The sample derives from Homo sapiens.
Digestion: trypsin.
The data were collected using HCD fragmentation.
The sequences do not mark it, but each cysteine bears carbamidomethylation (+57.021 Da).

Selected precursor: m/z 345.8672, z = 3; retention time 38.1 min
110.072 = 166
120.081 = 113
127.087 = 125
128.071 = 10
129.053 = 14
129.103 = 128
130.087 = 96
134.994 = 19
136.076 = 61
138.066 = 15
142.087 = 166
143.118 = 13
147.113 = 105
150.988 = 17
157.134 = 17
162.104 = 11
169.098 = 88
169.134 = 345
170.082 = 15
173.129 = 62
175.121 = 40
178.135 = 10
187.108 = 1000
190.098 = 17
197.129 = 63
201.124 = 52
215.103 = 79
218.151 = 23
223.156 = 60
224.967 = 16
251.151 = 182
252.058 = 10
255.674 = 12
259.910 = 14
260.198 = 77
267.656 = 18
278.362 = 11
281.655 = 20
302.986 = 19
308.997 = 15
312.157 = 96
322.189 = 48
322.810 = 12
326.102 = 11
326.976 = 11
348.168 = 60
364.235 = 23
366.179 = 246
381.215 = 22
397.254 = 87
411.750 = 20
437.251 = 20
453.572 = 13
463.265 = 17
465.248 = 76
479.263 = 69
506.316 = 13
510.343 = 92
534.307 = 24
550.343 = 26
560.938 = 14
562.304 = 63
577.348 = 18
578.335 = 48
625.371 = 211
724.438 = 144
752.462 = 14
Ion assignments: {"y1 +K": 147.113, "y2 +L": 260.198, "y3 +H": 397.254, "y4 +L": 510.343, "y4^2": 255.674, "y5 +D": 625.371, "y6 +V": 724.438, "b2 +DV": 215.103, "b3 +P": 312.157, "y1-18": 129.103, "y1-17": 130.087, "a2": 187.108, "internal VP-28": 169.134, "internal VP": 197.129, "internal LH-28": 223.156, "internal LH": 251.151, "internal LHL": 364.235, "internal DLH": 366.179, "internal VDLH": 465.248, "internal DLHL": 479.263, "internal PVDLH": 562.304, "immonium H": 110.072}
Likeliest peptide: DVPVDLHLK
Posterior probability: 99%
Cleavages seen: 7 of 8
Protein match: BBSome complex member BBS2 (BBS2, Q9BXC9)
Protein positions: 450-458
Measured neutral mass: 1034.580 Da